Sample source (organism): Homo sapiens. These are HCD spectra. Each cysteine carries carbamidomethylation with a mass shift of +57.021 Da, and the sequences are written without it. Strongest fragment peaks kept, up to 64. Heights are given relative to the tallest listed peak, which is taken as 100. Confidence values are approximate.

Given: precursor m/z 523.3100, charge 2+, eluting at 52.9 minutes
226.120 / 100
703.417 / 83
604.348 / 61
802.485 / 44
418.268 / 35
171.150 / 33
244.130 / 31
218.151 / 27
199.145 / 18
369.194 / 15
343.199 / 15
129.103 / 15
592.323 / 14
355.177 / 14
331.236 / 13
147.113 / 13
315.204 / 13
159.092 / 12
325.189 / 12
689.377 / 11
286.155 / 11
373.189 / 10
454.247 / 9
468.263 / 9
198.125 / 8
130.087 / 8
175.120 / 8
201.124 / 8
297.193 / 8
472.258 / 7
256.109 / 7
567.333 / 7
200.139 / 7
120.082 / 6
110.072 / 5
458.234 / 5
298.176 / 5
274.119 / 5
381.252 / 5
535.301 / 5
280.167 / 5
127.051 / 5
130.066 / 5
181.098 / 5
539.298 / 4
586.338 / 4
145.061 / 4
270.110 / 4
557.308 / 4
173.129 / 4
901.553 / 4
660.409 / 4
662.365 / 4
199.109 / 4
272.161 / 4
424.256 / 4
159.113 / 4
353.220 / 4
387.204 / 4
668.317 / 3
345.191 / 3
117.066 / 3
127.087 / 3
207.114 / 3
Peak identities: 117.066 -> a(2), 127.051 -> b(2)-H2O, 129.103 -> y(1)-H2O, 130.087 -> y(1)-NH3, 145.061 -> b(2), 147.113 -> y(1), 159.092 -> Imm-W, 171.150 -> internal VV-CO, 199.145 -> internal VV, 200.139 -> y(2)-H2O, 201.124 -> y(2)-NH3, 218.151 -> y(2), 226.120 -> b(3)-H2O, 244.130 -> b(3), 256.109 -> internal WS-H2O, 272.161 -> internal SIA, 274.119 -> internal WS, 286.155 -> internal VW, 315.204 -> a(4), 325.189 -> b(4)-H2O, 331.236 -> y(3), 343.199 -> b(4), 355.177 -> internal VWS-H2O, 369.194 -> internal WSI-H2O, 373.189 -> internal VWS, 387.204 -> internal WSI, 418.268 -> y(4), 424.256 -> b(5)-H2O, 472.258 -> internal VVWS, 586.338 -> y(5)-H2O, 604.348 -> y(5), 703.417 -> y(6), 802.485 -> y(7), 901.553 -> y(8)
Interpretation: GSVVVWSIAK
Estimated confidence: 0.99
Other contenders: none
Mods: none; Mass error: +8.3 ppm; Cleavages seen: 8 of 9; Source protein: Cilia- and flagella-associated protein 52 (CFAP52, Q8N1V2); Taxon: Homo sapiens